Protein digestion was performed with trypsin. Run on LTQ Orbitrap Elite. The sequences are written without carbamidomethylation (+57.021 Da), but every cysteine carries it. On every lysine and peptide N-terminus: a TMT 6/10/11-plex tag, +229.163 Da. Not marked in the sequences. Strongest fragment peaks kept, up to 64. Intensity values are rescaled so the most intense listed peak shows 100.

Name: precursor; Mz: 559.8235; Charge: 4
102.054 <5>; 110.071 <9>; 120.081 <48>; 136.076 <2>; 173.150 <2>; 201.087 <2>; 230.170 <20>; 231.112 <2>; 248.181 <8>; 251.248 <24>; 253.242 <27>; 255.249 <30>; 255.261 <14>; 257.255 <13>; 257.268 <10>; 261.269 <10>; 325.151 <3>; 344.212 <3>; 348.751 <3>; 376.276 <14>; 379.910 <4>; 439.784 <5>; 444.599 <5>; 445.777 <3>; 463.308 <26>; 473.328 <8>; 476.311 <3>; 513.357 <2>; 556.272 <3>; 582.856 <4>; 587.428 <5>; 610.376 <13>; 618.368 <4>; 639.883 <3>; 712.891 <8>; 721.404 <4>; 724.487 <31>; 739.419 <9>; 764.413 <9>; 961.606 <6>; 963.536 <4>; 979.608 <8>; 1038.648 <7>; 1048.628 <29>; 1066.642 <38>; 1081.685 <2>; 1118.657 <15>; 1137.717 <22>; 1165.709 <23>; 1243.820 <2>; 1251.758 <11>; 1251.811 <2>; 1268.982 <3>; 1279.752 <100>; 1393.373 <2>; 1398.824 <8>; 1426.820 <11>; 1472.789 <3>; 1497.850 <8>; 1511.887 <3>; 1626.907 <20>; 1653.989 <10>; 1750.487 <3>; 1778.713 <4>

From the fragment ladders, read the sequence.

Given a precursor m/z of 559.8235 and a charge of 4+, the neutral mass equals 2235.265 Da.

y ladder as read from the C-terminus, with water plus a proton (19.018) as the base:
y1 376.276: +357.258 = K(+229.16)
y2 463.308: +87.032 = S
y3 610.376: +147.068 = F
y4 739.419: +129.043 = E
The last y ion falls 1496.85 short of MH+, which corresponds to a stretch that the mass alone does not identify

b ions, from the N-terminus, starting at a proton (1.007):
b1 587.428: +586.421 = K(+229.16) with the terminal +229.16
b2 724.487: +137.059 = H
b(n) 979.608: +255.121 = a stretch that the mass alone does not identify
b(n) 1066.642: +87.034 = S
b(n) 1165.709: +99.067 = V
b(n) 1279.752: +114.043 = N
b(n) 1426.820: +147.068 = F
b(n) 1497.850: +71.030 = A
b(n) 1626.907: +129.057 = E
Last b -> MH+ - H2O (whole peptide): 591.35 = a stretch that the mass alone does not identify

Combined: KH<255.121>SVNFAEFSK. These steps give only the mass of each gap.

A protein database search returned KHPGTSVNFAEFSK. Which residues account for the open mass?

- PGT: calculated 255.122, observed 255.121
Total: 2235.262 Da calculated, 2235.265 Da from the precursor.

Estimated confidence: 0.99
Fragment ions:
Imm-E	102.054
Imm-H	110.071
Imm-F	120.081
internal-AE	201.087
intact tag	230.170
y_1	376.276
b_4(2+)	439.784
y_2	463.308
internal-PGTSVN	556.272
b_1	587.428
y_3	610.376
y_4-H2O	721.404
b_2	724.487
y_4	739.419
b_5-H2O	961.606
b_5	979.608
a_6	1038.648
b_6-H2O	1048.628
b_6	1066.642
a_7	1137.717
b_7	1165.709
a_8	1251.758
b_8	1279.752
a_9	1398.824
b_9	1426.820
b_10	1497.850
b_11	1626.907